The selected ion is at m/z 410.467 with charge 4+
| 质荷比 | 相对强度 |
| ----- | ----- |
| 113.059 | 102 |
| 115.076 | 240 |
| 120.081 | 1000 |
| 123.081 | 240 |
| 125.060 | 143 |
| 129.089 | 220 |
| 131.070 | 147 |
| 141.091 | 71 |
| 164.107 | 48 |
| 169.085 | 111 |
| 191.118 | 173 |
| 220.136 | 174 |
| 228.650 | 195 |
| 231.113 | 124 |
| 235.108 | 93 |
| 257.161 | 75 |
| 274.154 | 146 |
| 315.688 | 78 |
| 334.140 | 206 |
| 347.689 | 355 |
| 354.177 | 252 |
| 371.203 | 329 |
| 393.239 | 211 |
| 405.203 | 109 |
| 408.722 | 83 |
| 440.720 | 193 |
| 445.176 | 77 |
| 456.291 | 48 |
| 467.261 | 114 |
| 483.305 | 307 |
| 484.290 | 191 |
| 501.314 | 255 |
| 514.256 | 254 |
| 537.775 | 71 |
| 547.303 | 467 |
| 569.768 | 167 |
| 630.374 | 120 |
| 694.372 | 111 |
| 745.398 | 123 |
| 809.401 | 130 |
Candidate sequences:
- KQNIQFADFPM(ox)RK, almost certain
Formula: C73H115N21O20S
Theoretical neutral mass: 1637.8348 Da
Protein: Vitellogenin-A1 (LOC108714181, A0A1L8GLM1)
Protein positions: 695-707
Observed mass: 1637.839 Da
Annotation: 547.30 y4, 274.15 y4^2, 694.37 y5, 347.69 y5^2, 809.40 y6, 405.20 y6^2, 440.72 y7^2, 514.26 y8^2, 257.16 b2, 371.20 b3, 484.29 b4, 483.31 y4-64, 630.37 y5-64, 315.69 y5-64^2, 745.40 y6-64, 408.72 y7-64^2, 569.77 y9-17^2, 120.08 b2-18^2, 354.18 b3-17, 467.26 b4-17, 537.78 b9-18^2, 456.29 a4, 334.14 int. FAD

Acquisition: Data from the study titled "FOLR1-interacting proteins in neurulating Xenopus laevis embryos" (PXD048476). The sample was taken from Xenopus laevis. Cleavage enzyme: trypsin. Run on Q Exactive.